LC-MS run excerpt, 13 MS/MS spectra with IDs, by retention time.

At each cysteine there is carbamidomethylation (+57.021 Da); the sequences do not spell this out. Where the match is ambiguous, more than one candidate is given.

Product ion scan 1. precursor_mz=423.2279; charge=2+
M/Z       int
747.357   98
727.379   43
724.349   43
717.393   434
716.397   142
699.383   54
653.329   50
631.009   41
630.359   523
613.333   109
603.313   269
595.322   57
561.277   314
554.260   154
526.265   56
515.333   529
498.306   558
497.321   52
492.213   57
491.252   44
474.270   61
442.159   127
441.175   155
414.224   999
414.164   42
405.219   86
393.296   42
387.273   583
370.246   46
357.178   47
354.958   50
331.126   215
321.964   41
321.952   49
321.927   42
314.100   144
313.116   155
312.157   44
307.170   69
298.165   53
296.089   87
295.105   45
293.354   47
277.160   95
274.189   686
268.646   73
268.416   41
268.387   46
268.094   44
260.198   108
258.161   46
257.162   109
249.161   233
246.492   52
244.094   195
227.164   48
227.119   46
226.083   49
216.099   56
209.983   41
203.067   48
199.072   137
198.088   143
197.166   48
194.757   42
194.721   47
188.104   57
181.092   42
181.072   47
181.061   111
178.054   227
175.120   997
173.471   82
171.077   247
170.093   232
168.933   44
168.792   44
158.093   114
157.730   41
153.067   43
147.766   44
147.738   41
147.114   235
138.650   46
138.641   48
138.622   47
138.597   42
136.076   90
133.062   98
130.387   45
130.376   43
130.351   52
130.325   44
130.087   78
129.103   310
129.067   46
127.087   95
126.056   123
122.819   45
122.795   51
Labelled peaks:
175.120 → y1 +R
274.189 → y2 +V
387.273 → y3 +L
515.333 → y4 +Q
630.359 → y5 +D
717.393 → y6 +S
216.099 → b2 +QS
331.126 → b3 +D
158.093 → y1-17
257.162 → y2-17
370.246 → y3-17
497.321 → y4-18
498.306 → y4-17
613.333 → y5-17
307.170 → y5-17^2
699.383 → y6-18
198.088 → b2-18
199.072 → b2-17
313.116 → b3-18
314.100 → b3-17
441.175 → b4-18
442.159 → b4-17
554.260 → b5-18
653.329 → b6-18
188.104 → a2
414.224 → precursor-18^2
203.067 → SD internal
244.094 → DQ internal
357.178 → DQL internal
Likeliest peptide: QSDQLVR, probability 99%
Calculated monoisotopic mass: 844.4403 Da; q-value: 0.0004; Taxon: Kuenenia stuttgartiensis; Order taken from the database: none

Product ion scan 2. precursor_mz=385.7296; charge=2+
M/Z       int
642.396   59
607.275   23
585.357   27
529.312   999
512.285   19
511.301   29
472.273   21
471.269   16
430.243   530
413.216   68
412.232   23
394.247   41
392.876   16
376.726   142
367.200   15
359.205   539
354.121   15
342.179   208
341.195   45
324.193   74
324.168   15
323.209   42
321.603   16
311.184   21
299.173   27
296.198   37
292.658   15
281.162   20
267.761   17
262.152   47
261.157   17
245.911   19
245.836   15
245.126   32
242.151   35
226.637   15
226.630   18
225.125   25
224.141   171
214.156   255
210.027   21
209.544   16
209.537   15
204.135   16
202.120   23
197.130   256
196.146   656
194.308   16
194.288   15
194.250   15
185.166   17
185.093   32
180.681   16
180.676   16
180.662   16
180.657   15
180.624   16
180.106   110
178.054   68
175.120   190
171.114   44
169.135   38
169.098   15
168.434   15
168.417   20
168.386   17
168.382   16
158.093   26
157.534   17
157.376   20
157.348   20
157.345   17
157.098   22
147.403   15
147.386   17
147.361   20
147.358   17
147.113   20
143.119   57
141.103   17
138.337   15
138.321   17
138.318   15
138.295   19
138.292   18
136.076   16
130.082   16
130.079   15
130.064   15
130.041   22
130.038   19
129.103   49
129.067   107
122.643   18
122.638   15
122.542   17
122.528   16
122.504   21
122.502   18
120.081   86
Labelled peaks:
175.120 → y1 +R
262.152 → y2 +S
359.205 → y3 +P
430.243 → y4 +A
529.312 → y5 +V
642.396 → y6 +I
242.151 → b2 +QI
158.093 → y1-17
245.126 → y2-17
341.195 → y3-18
342.179 → y3-17
412.232 → y4-18
413.216 → y4-17
511.301 → y5-18
512.285 → y5-17
224.141 → b2-18
225.125 → b2-17
323.209 → b3-18
324.193 → b3-17
394.247 → b4-18
214.156 → a2
376.726 → precursor-18^2
141.103 → AP-28 internal
143.119 → VA-28 internal
157.098 → PS-28 internal
169.098 → AP internal
171.114 → VA internal
185.093 → PS internal
Likeliest peptide: QIVAPSR, probability 99%
Calculated monoisotopic mass: 769.4446 Da; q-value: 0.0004; Taxon: Kuenenia stuttgartiensis; Order taken from the database: none

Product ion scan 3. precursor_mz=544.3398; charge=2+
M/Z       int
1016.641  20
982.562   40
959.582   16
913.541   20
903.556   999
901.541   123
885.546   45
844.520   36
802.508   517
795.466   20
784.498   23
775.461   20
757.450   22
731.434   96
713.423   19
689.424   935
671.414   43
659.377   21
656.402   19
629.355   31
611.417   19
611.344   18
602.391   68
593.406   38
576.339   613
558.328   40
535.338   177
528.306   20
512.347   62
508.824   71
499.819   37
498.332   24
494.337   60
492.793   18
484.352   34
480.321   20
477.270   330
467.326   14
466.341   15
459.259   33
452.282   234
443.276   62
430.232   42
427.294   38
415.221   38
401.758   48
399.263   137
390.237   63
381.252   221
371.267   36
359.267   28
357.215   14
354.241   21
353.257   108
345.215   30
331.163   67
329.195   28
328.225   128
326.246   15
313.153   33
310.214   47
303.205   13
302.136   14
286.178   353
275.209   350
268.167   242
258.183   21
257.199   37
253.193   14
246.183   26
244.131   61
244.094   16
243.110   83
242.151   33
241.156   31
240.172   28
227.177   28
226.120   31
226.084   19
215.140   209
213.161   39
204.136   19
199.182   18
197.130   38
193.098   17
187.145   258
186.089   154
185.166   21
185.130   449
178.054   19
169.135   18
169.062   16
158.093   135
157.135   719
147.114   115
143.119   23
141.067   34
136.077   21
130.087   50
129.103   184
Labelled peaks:
147.114 → y1 +K
275.209 → y2 +K
390.237 → y3 +D
477.270 → y4 +S
576.339 → y5 +V
689.424 → y6 +L
345.215 → y6^2
802.508 → y7 +L
401.758 → y7^2
903.556 → y8 +T
452.282 → y8^2
1016.641 → y9 +L
508.824 → y9^2
185.130 → b2 +AL
286.178 → b3 +T
399.263 → b4 +L
512.347 → b5 +L
611.417 → b6 +V
129.103 → y1-18
130.087 → y1-17
257.199 → y2-18
459.259 → y4-18
558.328 → y5-18
671.414 → y6-18
784.498 → y7-18
885.546 → y8-18
443.276 → y8-18^2
499.819 → y9-18^2
268.167 → b3-18
381.252 → b4-18
494.337 → b5-18
593.406 → b6-18
795.466 → b8-18
157.135 → a2
258.183 → a3
371.267 → a4
484.352 → a5
535.338 → precursor-18^2
185.166 → LV-28 internal
187.145 → LT-28 internal
197.130 → LT-18 internal
199.182 → LL-28 internal
213.161 → LV internal
215.140 → LT internal
227.177 → LL internal
244.131 → DK internal
302.136 → VSD internal
310.214 → LTL-18 internal
313.153 → SDK-18 internal
326.246 → LLV internal
328.225 → LTL internal
331.163 → SDK internal
415.221 → LVSD internal
427.294 → TLLV internal
430.232 → VSDK internal
Likeliest peptide: ALTLLVSDKK, probability 99%
Calculated monoisotopic mass: 1086.6649 Da; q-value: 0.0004; Taxon: Kuenenia stuttgartiensis; Order taken from the database: none

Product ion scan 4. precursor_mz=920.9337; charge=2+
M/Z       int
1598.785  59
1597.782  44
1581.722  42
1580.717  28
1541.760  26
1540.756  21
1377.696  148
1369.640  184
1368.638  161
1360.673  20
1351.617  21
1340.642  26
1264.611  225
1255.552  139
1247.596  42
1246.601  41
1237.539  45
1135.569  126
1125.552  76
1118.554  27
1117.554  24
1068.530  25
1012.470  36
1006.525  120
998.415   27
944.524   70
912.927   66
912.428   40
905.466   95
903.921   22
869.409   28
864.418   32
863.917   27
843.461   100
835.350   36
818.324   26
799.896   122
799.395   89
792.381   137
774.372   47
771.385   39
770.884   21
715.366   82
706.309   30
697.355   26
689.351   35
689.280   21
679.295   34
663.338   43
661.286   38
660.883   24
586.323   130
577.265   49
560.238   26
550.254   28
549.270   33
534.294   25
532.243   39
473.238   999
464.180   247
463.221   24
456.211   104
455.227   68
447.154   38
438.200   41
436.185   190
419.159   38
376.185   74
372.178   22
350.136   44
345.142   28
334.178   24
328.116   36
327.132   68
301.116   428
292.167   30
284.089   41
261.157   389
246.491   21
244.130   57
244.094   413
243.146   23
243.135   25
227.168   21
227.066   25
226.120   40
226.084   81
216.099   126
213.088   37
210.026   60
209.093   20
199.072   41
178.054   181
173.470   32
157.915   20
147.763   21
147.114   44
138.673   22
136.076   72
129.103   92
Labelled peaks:
147.114 → y1 +K
261.157 → y2 +N
376.185 → y3 +D
473.238 → y4 +P
586.323 → y5 +I
715.366 → y6 +E
843.461 → y7 +K
1006.525 → y8 +Y
1135.569 → y9 +E
1264.611 → y10 +E
1377.696 → y11 +I
689.351 → y11^2
1540.756 → y12 +Y
770.884 → y12^2
1597.782 → y13 +G
799.395 → y13^2
863.917 → y14^2 +E
244.094 → b2 +NE
301.116 → b3 +G
464.180 → b4 +Y
577.265 → b5 +I
706.309 → b6 +E
835.350 → b7 +E
998.415 → b8 +Y
1255.552 → b10 +KE
1368.638 → b11 +I
1580.717 → b13 +PD
129.103 → y1-18
243.146 → y2-18
244.130 → y2-17
455.227 → y4-18
456.211 → y4-17
697.355 → y6-18
1117.554 → y9-18
1246.601 → y10-18
1247.596 → y10-17
1360.673 → y11-17
226.084 → b2-18
227.066 → b2-17
284.089 → b3-17
447.154 → b4-17
560.238 → b5-17
689.280 → b6-17
818.324 → b7-17
1237.539 → b10-18
1351.617 → b11-17
216.099 → a2
436.185 → a4
549.270 → a5
1340.642 → a11
912.428 → precursor-17^2
213.088 → PD internal
243.135 → IE internal
292.167 → YK internal
327.132 → PDN internal
334.178 → GYI internal
350.136 → EGY internal
372.178 → IEE internal
463.221 → EGYI internal
534.294 → YKEI internal
550.254 → EEYK internal
136.076 → imm Y
771.385 → y12^2 isotope
799.896 → y13^2 isotope
864.418 → y14^2 isotope
912.927 → precursor-17^2 isotope
1118.554 → y9-18 isotope
1369.640 → b11 isotope
1541.760 → y12 isotope
1581.722 → b13 isotope
1598.785 → y13 isotope
Likeliest peptide: NEGYIEEYKEIPDNK, probability 99%
Calculated monoisotopic mass: 1839.8527 Da; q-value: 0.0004; Taxon: Kuenenia stuttgartiensis; Order taken from the database: none

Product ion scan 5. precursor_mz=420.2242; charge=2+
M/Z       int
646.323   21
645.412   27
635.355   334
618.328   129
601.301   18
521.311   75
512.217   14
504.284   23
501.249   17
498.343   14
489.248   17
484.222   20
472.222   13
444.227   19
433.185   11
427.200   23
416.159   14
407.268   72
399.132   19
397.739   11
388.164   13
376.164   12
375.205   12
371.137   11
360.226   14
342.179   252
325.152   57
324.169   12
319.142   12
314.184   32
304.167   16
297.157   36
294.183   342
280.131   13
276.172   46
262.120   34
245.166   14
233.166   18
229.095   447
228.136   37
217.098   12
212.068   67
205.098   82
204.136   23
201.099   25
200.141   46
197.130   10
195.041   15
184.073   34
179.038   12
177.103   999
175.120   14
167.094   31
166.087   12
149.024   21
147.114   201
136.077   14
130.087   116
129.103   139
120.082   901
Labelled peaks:
147.114 → y1 +K
294.183 → y2 +F
407.268 → y3 +I
521.311 → y4 +N
635.355 → y5 +N
205.098 → b2 +GF
319.142 → b3 +N
433.185 → b4 +N
129.103 → y1-18
130.087 → y1-17
276.172 → y2-18
504.284 → y4-17
618.328 → y5-17
416.159 → b4-17
177.103 → a2
200.141 → NI-28 internal
201.099 → NN-28 internal
228.136 → NI internal
229.095 → NN internal
262.120 → FN internal
342.179 → NNI internal
375.205 → NIF internal
376.164 → FNN internal
489.248 → FNNI internal
120.082 → imm F
Likeliest peptide: GFNNIFK, probability 99%
Calculated monoisotopic mass: 838.4337 Da; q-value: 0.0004; Taxon: Kuenenia stuttgartiensis; Order taken from the database: G1-F2

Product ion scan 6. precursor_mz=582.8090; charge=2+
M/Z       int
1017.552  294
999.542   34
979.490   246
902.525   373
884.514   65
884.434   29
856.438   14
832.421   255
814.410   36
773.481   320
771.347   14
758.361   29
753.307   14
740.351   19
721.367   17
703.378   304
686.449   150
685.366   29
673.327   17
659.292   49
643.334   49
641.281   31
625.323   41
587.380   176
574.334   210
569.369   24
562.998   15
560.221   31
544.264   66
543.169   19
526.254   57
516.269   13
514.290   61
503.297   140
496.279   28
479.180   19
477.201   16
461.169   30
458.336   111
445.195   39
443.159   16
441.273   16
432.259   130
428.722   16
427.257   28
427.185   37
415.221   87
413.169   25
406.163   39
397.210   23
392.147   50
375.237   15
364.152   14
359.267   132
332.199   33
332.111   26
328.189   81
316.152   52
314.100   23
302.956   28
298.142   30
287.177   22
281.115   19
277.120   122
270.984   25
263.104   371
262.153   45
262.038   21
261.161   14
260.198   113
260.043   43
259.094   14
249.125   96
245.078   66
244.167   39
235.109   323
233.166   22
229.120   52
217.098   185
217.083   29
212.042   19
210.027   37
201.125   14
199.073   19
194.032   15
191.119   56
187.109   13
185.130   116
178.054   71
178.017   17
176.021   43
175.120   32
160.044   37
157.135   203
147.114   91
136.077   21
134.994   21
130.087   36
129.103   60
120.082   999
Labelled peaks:
147.114 → y1 +K
260.198 → y2 +I
359.267 → y3 +V
458.336 → y4 +V
587.380 → y5 +E
686.449 → y6 +V
773.481 → y7 +S
902.525 → y8 +E
1017.552 → y9 +D
263.104 → b2 +FD
392.147 → b3 +E
479.180 → b4 +S
129.103 → y1-18
130.087 → y1-17
569.369 → y5-18
884.514 → y8-18
999.542 → y9-18
461.169 → b4-18
235.109 → a2
364.152 → a3
187.109 → SV internal
199.073 → ES-18 internal
201.125 → VE-28 internal
217.083 → ES internal
229.120 → VE internal
245.078 → DE internal
298.142 → ESV-18 internal
314.100 → DES-18 internal
316.152 → ESV internal
328.189 → VEV internal
332.111 → DES internal
415.221 → SVEV internal
427.257 → VEVV internal
441.273 → EVVI internal
445.195 → ESVE internal
120.082 → imm F
Likeliest peptide: FDESVEVVIK, probability 99%
Calculated monoisotopic mass: 1163.6074 Da; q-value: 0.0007; Taxon: Kuenenia stuttgartiensis; Order taken from the database: none

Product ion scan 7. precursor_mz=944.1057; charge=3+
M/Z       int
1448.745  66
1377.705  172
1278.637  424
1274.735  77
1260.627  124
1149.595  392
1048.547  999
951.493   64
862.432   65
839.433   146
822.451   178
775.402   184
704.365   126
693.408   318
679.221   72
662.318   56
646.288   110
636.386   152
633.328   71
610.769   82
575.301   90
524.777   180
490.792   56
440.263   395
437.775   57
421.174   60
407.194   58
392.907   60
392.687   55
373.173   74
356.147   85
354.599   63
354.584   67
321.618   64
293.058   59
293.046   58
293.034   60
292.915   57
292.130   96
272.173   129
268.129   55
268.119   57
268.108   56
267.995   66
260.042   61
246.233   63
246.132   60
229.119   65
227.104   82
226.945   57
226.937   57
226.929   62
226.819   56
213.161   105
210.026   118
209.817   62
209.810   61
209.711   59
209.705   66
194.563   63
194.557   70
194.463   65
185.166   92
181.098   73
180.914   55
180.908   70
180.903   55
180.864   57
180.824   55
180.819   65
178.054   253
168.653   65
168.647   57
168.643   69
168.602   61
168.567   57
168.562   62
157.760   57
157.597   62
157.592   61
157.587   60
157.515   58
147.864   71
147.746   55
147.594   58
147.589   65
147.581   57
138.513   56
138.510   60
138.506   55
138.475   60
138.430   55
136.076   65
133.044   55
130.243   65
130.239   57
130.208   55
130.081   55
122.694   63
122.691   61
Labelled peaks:
272.173 → y2 +PR
440.263 → y4 +PA
636.386 → y6 +PV
693.408 → y7 +G
822.451 → y8 +E
951.493 → y9 +E
1048.547 → y10 +P
524.777 → y10^2
1149.595 → y11 +T
575.301 → y11^2
1278.637 → y12 +E
1377.705 → y13 +V
1448.745 → y14 +A
213.161 → b2 +IV
633.328 → b5 +YQE
704.365 → b6 +A
775.402 → b7 +A
862.432 → b8 +S
1260.627 → y12-18
185.166 → a2
227.104 → PE internal
229.119 → VE internal
292.130 → YQ internal
356.147 → PEE internal
421.174 → YQE internal
133.044 → imm C(cam)
136.076 → imm Y
Likeliest peptide: IVYQEAASCECAAVETPEEGPVPAPR, probability 99%
Calculated monoisotopic mass: 2829.2949 Da; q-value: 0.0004; Taxon: Kuenenia stuttgartiensis; Order taken from the database: I1-V2, Y3-E5, C9-A12, P21-V22, P23-A24, P25-R26

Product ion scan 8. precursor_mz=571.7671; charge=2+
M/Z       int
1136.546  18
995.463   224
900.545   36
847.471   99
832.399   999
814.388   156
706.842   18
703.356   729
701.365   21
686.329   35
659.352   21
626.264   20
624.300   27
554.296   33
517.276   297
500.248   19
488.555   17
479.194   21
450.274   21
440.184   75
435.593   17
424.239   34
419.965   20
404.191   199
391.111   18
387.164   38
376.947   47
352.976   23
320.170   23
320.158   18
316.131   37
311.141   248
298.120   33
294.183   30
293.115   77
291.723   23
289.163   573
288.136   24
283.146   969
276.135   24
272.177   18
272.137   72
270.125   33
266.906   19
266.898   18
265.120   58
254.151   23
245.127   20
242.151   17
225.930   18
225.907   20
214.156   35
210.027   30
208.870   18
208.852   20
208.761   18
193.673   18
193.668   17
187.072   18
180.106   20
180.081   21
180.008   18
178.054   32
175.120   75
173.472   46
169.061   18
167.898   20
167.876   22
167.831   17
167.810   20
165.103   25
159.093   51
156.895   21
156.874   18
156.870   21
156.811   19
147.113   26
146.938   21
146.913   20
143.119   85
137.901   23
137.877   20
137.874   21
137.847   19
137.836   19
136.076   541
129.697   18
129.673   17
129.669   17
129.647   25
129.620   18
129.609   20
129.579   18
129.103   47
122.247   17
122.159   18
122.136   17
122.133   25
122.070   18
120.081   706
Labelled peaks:
175.120 → y1 +R
289.163 → y2 +N
404.191 → y3 +D
517.276 → y4 +I
703.356 → y5 +W
832.399 → y6 +E
995.463 → y7 +Y
311.141 → b2 +FY
440.184 → b3 +E
626.264 → b4 +W
272.137 → y2-17
387.164 → y3-17
500.248 → y4-17
686.329 → y5-17
814.388 → y6-18
283.146 → a2
265.120 → YE-28 internal
288.136 → EW-28 internal
293.115 → YE internal
298.120 → EW-18 internal
316.131 → EW internal
479.194 → YEW internal
120.081 → imm F
136.076 → imm Y
159.093 → imm W
Likeliest peptide: FYEWIDNR, probability 99%
Calculated monoisotopic mass: 1141.5193 Da; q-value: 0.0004; Order taken from the database: none

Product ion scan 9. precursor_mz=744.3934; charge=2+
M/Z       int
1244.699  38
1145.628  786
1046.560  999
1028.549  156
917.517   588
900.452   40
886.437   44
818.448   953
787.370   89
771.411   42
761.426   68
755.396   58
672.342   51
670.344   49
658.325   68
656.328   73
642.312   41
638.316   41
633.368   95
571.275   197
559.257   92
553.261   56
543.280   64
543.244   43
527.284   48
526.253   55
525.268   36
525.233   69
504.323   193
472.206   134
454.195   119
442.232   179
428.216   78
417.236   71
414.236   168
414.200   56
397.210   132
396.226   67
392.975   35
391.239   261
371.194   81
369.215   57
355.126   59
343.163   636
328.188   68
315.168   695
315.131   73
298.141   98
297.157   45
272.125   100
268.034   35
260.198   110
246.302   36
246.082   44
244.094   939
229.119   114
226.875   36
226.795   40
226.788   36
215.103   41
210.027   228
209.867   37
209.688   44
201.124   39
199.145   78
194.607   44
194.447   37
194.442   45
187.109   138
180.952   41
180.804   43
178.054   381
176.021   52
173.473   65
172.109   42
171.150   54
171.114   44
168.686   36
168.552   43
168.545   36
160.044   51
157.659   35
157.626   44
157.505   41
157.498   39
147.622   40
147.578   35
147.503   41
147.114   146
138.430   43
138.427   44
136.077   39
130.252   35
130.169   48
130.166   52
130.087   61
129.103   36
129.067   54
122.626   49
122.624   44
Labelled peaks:
147.114 → y1 +K
260.198 → y2 +I
391.239 → y3 +M
504.323 → y4 +I
633.368 → y5 +E
761.426 → y6 +Q
818.448 → y7 +G
917.517 → y8 +V
1046.560 → y9 +E
1145.628 → y10 +V
1244.699 → y11 +V
129.067 → b2 +AG
244.094 → b3 +D
343.163 → b4 +V
442.232 → b5 +V
571.275 → b6 +E
670.344 → b7 +V
129.103 → y1-18
130.087 → y1-17
1028.549 → y9-18
553.261 → b6-18
315.168 → a4
414.236 → a5
543.280 → a6
171.150 → VV-28 internal
187.109 → DV-28 internal
199.145 → VV internal
201.124 → VE-28 internal
215.103 → DV internal
229.119 → VE internal
272.125 → GDV internal
315.131 → GQE internal
328.188 → VVE internal
371.194 → QEI internal
414.200 → EVGQ internal
428.216 → GQEI internal
Likeliest peptide: AGDVVEVGQEIMIK, probability 99%
Calculated monoisotopic mass: 1486.7701 Da; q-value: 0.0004; Taxon: Kuenenia stuttgartiensis; Order taken from the database: A1-G2

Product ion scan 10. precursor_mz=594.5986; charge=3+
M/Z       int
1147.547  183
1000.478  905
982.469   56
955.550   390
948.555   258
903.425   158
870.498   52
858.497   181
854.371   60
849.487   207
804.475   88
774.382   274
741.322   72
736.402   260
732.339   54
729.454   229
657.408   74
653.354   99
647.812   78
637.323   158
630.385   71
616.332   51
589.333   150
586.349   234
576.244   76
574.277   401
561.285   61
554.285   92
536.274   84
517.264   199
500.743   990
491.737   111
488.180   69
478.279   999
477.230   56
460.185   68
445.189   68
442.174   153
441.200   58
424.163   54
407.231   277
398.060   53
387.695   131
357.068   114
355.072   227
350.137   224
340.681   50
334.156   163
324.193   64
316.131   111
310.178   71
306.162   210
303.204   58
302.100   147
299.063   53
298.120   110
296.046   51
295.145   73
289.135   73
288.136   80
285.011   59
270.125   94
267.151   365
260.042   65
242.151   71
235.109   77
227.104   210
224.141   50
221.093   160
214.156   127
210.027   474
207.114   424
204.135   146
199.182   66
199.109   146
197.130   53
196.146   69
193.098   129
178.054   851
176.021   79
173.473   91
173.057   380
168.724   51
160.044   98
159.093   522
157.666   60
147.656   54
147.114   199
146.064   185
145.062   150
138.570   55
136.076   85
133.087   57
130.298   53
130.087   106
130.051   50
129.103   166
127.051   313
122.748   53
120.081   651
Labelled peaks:
147.114 → y1 +K
310.178 → y2 +Y
407.231 → y3 +P
536.274 → y4 +E
637.323 → y5 +T
774.382 → y6 +H
387.695 → y6^2
903.425 → y7 +E
1000.478 → y8 +P
500.743 → y8^2
1147.547 → y9 +F
574.277 → y9^2
647.812 → y10^2 +F
173.057 → b2 +GD
302.100 → b3 +E
488.180 → b4 +W
129.103 → y1-18
130.087 → y1-17
982.469 → y8-18
491.737 → y8-18^2
732.339 → y11-17^2
854.371 → y13-17^2
145.062 → a2
460.185 → a4
120.081 → imm F
136.076 → imm Y
159.093 → imm W
Likeliest peptide: GDEWFFPEHTEPYK, probability 99%
Calculated monoisotopic mass: 1780.7733 Da; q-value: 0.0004; Taxon: Kuenenia stuttgartiensis; Order taken from the database: G1-D2

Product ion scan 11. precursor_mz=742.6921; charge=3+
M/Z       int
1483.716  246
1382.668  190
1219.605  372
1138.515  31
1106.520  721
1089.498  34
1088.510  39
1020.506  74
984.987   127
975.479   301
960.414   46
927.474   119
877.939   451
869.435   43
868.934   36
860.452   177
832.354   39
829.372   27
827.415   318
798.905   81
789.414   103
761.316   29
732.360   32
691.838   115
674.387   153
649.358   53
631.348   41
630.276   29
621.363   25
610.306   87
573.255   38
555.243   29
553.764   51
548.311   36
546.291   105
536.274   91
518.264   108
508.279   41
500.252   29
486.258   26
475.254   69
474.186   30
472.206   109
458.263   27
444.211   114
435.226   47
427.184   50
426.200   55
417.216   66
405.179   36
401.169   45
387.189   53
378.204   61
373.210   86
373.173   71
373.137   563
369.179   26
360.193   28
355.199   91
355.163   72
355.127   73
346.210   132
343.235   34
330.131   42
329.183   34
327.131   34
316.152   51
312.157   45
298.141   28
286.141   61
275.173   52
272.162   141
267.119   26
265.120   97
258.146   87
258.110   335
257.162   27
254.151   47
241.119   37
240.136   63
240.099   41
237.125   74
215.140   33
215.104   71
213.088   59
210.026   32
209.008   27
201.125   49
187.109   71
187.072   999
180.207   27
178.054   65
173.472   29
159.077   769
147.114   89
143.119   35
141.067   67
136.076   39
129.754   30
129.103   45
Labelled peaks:
147.114 → y1 +K
275.173 → y2 +Q
346.210 → y3 +A
475.254 → y4 +E
546.291 → y5 +A
674.387 → y6 +K
789.414 → y7 +D
860.452 → y8 +A
975.479 → y9 +D
1106.520 → y10 +M
553.764 → y10^2
1219.605 → y11 +I
610.306 → y11^2
1382.668 → y12 +Y
691.838 → y12^2
1483.716 → y13 +T
798.905 → y14^2 +I
827.415 → y15^2 +G
877.939 → y16^2 +T
927.474 → y17^2 +V
984.987 → y18^2 +D
1020.506 → y19^2 +A
187.072 → b2 +DA
258.110 → b3 +A
373.137 → b4 +D
472.206 → b5 +V
573.255 → b6 +T
630.276 → b7 +G
129.103 → y1-18
257.162 → y2-18
258.146 → y2-17
329.183 → y3-17
1088.510 → y10-18
1089.498 → y10-17
868.934 → y16-18^2
240.099 → b3-18
355.127 → b4-18
555.243 → b6-18
159.077 → a2
444.211 → a5
187.109 → DV-28 internal
201.125 → VT internal
215.104 → DV internal
215.140 → IT internal
237.125 → TY-28 internal
254.151 → TGI-18 internal
265.120 → TY internal
272.162 → TGI internal
286.141 → ADV internal
298.141 → DVT-18 internal
316.152 → DVT internal
360.193 → ITY-18 internal
373.173 → DVTG internal
373.210 → TGIT internal
378.204 → ITY internal
387.189 → ADVT internal
435.226 → GITY internal
136.076 → imm Y
869.435 → y16-18^2 isotope
Likeliest peptide: DAADVTGITYIMDADKAEAQK, probability 99%
Calculated monoisotopic mass: 2225.0522 Da; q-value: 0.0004; Taxon: Kuenenia stuttgartiensis; Order taken from the database: D1-A2

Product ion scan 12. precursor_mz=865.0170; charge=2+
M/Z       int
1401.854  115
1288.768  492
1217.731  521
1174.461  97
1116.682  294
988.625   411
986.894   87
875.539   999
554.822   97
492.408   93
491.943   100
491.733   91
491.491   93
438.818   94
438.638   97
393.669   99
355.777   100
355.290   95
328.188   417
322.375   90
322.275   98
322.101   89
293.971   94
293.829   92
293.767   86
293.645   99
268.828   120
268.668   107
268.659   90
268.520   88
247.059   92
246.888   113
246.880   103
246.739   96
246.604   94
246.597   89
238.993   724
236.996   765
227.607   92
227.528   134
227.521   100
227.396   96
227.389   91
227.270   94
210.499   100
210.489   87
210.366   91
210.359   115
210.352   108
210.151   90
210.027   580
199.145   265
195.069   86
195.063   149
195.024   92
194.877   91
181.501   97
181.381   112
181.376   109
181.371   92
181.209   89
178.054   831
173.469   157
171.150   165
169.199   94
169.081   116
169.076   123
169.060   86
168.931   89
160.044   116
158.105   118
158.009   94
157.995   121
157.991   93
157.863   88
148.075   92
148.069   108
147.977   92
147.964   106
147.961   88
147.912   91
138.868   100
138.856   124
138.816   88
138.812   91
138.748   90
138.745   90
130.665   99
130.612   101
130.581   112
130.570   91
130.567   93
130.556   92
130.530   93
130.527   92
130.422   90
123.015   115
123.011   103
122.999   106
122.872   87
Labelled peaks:
875.539 → y7
988.625 → y8 +L
1116.682 → y9 +Q
1217.731 → y10 +T
1288.768 → y11 +A
1401.854 → y12 +I
199.145 → b2 +VV
328.188 → b3 +E
171.150 → a2
Likeliest peptide: VVEIATQLPITYLIR, probability 99%
Calculated monoisotopic mass: 1728.0186 Da; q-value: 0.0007; Taxon: Kuenenia stuttgartiensis; Order taken from the database: P9-R15

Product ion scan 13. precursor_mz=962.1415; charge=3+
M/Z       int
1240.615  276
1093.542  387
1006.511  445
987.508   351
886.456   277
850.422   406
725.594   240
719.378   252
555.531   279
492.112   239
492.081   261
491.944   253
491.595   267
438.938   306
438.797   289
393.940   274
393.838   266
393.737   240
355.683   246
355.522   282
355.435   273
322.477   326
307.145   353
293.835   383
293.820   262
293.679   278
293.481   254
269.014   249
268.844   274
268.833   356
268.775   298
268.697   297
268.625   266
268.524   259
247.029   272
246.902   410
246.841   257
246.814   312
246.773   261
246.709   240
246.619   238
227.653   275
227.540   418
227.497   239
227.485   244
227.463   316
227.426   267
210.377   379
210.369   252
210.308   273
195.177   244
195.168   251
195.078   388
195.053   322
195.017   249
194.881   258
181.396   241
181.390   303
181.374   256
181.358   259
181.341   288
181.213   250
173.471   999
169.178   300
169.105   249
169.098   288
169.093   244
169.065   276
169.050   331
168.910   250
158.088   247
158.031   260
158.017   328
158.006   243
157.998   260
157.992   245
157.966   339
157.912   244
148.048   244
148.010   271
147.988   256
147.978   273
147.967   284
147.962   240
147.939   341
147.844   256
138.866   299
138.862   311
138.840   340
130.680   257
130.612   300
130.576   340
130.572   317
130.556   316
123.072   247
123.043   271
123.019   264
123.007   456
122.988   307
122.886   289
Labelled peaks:
307.145 → y2 +CK
719.378 → y6
850.422 → y7 +M
1006.511 → y9 +GV
1093.542 → y10 +S
1240.615 → y11 +F
886.456 → b9
987.508 → b10 +T
Likeliest peptide: TTTGDPITVTPFDGLGAFSGVMADIICK, probability 90%
Calculated monoisotopic mass: 2883.4034 Da; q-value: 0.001; Taxon: Kuenenia stuttgartiensis; Order taken from the database: T1-V9, P11-A17, G20-V21, A23-I26, C27-K28

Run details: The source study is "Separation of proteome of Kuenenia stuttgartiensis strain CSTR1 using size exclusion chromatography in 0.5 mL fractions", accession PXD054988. The sample under study is from Candidatus Kuenenia stuttgartensis. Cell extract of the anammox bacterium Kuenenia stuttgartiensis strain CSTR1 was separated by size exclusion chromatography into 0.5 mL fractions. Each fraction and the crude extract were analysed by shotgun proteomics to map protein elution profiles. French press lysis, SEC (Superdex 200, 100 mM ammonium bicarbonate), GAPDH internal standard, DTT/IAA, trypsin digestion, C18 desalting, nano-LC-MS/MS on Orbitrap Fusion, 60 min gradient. The proteins had been digested by trypsin. Mass spectrometer Orbitrap Fusion, fragmentation HCD.